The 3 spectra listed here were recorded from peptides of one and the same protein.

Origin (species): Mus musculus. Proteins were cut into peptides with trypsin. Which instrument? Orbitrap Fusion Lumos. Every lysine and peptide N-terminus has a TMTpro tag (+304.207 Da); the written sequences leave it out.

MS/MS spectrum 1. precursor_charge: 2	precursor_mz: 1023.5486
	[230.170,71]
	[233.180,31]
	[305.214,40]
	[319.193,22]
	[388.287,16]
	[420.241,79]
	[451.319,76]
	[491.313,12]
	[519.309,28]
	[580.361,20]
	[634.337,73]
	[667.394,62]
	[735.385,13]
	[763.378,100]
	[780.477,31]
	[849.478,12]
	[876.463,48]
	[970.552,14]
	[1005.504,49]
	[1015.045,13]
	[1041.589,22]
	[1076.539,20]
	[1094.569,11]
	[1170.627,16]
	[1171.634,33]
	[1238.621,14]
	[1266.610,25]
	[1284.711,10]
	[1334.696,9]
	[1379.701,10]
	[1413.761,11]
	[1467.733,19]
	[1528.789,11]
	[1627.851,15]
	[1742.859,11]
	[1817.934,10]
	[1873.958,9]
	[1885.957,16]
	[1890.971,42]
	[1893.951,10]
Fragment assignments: [(451.319, "y1 +K"), (580.361, "y2 +E"), (667.394, "y3 +S"), (780.477, "y4 +I"), (970.552, "y5 +W[Trp->Kynurenin]"), (1041.589, "y6 +A"), (1170.627, "y7 +E"), (420.241, "b1 +D"), (519.309, "b2 +V"), (634.337, "b3 +D"), (763.378, "b4 +E"), (876.463, "b5 +I"), (1005.504, "b6 +E"), (1076.539, "b7 +A"), (1266.610, "b8 +W[Trp->Kynurenin]"), (1379.701, "b9 +I"), (491.313, "a2"), (735.385, "a4"), (1238.621, "a8"), (305.214, "cleaved tag")]
Sequences that fit: {"DVDEIEAW[Trp->Kynurenin]ISEK": 0.90}

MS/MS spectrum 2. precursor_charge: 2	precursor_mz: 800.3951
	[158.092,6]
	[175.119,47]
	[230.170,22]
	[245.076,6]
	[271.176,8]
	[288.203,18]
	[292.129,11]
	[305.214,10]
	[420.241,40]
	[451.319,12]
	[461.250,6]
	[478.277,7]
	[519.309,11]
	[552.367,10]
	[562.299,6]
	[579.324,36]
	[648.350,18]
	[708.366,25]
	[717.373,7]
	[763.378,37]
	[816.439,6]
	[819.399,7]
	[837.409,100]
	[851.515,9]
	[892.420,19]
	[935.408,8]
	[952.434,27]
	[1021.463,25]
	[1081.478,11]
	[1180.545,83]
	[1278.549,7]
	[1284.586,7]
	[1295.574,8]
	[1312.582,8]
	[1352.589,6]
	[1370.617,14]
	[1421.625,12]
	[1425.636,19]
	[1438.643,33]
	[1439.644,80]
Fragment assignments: [(175.119, "y1 +R"), (288.203, "y2 +I"), (478.277, "y3 +W[Trp->Kynurenin]"), (579.324, "y4 +T"), (708.366, "y5 +E"), (837.409, "y6 +E"), (952.434, "y7 +D"), (1081.478, "y8 +E"), (1180.545, "y9 +V"), (420.241, "b1 +D"), (519.309, "b2 +V"), (648.350, "b3 +E"), (763.378, "b4 +D"), (892.420, "b5 +E"), (1021.463, "b6 +E"), (1312.582, "b8 +TW[Trp->Kynurenin]"), (158.092, "y1-17"), (271.176, "y2-17"), (461.250, "y3-17"), (562.299, "y4-17"), (819.399, "y6-18"), (935.408, "y7-17"), (1284.586, "a8"), (245.076, "internal ED"), (292.129, "internal TW[Trp->Kynurenin]"), (305.214, "cleaved tag")]
Sequences that fit: {"DVEDEETW[Trp->Kynurenin]IR": 0.90}

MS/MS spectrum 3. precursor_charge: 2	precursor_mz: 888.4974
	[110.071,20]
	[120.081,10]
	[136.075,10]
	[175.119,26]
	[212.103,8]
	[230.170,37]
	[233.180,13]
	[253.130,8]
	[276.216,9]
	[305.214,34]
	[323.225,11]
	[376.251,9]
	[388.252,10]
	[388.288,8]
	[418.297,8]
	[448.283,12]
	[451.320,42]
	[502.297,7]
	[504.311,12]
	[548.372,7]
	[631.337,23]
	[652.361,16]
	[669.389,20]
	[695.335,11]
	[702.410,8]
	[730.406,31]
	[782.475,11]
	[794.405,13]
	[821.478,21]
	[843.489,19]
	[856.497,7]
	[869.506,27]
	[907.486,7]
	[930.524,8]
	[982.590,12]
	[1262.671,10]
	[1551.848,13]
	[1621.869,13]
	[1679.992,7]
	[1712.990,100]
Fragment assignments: [(451.320, "y1 +K"), (669.389, "y2 +W[Dioxidation]"), (782.475, "y3 +L"), (869.506, "y4 +S"), (982.590, "y5 +I"), (695.335, "b3 +M[Oxidation]NE"), (794.405, "b4 +V"), (907.486, "b5 +I"), (652.361, "y2-17"), (502.297, "b2-64"), (631.337, "b3-64"), (730.406, "b4-64"), (843.489, "b5-64"), (930.524, "b6-64"), (856.497, "parent-64^2"), (305.214, "cleaved tag")]
Sequences that fit: {"M[Oxidation]NEVISLW[Dioxidation]K": 0.90}

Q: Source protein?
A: Spectrin alpha chain, non-erythrocytic 1 (Sptan1, P16546).